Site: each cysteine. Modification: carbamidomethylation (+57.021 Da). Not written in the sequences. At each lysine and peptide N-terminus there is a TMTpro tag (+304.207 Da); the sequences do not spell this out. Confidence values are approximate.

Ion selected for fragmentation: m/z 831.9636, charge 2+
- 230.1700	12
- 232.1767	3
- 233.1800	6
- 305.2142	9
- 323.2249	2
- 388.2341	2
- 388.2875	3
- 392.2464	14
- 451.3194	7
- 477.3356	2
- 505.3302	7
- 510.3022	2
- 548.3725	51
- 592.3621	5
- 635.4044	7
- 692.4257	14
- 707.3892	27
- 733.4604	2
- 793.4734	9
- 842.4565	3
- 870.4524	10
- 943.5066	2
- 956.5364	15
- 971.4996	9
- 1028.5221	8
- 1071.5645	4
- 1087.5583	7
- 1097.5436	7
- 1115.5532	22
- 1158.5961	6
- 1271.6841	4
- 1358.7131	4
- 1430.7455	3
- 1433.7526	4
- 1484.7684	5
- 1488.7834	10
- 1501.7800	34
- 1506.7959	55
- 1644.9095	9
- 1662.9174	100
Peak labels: y1 +K = 451.3194; y2 +P = 548.3725; y3 +S = 635.4044; y4 +G = 692.4257; y5 +T = 793.4734; y6 +Y = 956.5364; y7 +D = 1071.5645; y8 +S = 1158.5961; y9 +L = 1271.6841; b1 +S = 392.2464; b2 +L = 505.3302; b3 +S = 592.3621; b4 +D = 707.3892; b5 +Y = 870.4524; b6 +T = 971.4996; b7 +G = 1028.5221; b8 +S = 1115.5532; y5-H2O++ = 388.2341; b8-H2O = 1097.5436; a2 = 477.3356; a5 = 842.4565; a6 = 943.5066; a8 = 1087.5583; parent = 1662.9174; tag ion = 305.2142
Best hit: SLSDYTGSPK (99%)
Mods: only the fixed ones | Error: +0.3 ppm | Cleavages seen: 9 of 9 | Protein match: Supervillin isoform X1 (SVIL, A0A9F5IXR4) | Residues: 611-620 | Taxon: Python bivittatus | Residues the ladder does not order: none

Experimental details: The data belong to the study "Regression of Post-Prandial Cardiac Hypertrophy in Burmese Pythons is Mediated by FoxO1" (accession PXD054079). The sample originates from Python bivittatus. The peptides come from proteins digested with trypsin. Instrument for these spectra: Q Exactive HF-X. The peak lists were processed by MaxQuant, which moves fragments of known charge to their 1+ m/z.